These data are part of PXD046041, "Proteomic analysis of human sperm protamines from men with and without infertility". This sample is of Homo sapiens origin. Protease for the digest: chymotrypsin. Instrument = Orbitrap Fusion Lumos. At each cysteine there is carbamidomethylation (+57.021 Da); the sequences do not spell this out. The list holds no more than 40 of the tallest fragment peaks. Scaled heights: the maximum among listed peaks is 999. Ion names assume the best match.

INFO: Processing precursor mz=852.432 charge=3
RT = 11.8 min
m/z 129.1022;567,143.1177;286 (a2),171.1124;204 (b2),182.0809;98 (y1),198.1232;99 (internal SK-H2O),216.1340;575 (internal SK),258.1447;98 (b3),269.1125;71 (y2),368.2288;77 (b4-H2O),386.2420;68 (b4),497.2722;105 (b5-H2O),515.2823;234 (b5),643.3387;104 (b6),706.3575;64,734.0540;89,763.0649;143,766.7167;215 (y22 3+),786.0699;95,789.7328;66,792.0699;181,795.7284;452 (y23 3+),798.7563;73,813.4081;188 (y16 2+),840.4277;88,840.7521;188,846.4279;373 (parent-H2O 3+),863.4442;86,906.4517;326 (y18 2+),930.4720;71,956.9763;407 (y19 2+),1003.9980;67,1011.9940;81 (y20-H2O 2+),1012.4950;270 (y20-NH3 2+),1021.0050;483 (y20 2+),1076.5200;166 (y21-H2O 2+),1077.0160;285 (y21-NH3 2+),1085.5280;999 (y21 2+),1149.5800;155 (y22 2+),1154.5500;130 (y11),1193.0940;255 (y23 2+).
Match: GLSKEQTSVSGAQKGRKQGGSQSSY
P(correct): 90%
Molecular formula: C104H175N35O40
Theoretical neutral mass: 2554.2736 Da
Bonds covered: 10 of 24
Precursor neutral mass: 2554.274 Da
Peptide ends: one end was not made by the enzyme